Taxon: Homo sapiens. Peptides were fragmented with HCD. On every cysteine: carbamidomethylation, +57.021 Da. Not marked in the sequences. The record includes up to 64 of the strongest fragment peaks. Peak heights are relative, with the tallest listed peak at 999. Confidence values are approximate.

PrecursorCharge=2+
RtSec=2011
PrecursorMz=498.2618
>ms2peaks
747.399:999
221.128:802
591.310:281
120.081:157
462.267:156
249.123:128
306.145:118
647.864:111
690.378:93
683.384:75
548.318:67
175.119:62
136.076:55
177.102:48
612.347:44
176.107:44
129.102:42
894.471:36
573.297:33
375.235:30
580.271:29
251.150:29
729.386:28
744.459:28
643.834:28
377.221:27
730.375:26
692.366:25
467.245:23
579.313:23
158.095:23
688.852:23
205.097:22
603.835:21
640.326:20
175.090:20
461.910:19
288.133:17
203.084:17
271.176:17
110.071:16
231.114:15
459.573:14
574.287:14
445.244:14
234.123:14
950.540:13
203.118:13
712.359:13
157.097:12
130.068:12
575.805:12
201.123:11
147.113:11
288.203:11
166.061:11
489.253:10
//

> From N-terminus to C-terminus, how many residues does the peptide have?
Length: 9 residues.

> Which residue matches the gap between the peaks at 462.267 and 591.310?
The observed gap, 129.043, agrees with the residue mass of glutamate (E), 129.043.

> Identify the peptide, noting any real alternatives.
TFGVESSLR (very high)

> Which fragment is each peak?
- y1, 175.12
- y2, 288.20
- y3, 375.24
- y4, 462.27
- y5, 591.31
- y6, 690.38
- y7, 747.40
- y8, 894.47
- b2, 249.12
- b3, 306.15
- y2-NH3, 271.18
- y4-NH3, 445.24
- y5-H2O, 573.30
- y5-NH3, 574.29
- y7-H2O, 729.39
- y7-NH3, 730.38
- b2-H2O, 231.11
- b3-H2O, 288.13
- a2, 221.13
- parent-H2O++, 489.25
- int GV-CO, 129.10
- int GV, 157.10
- int FG-CO, 177.10
- int SL, 201.12
- int FG, 205.10
- imm F, 120.08

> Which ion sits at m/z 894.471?
Assignment for m/z 894.471: y8, i.e. the last 8 residues (FGVESSLR), charge 1+.

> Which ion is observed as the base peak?
The ion y7 accounts for m/z 747.399: the last 7 residues (GVESSLR), charge 1+.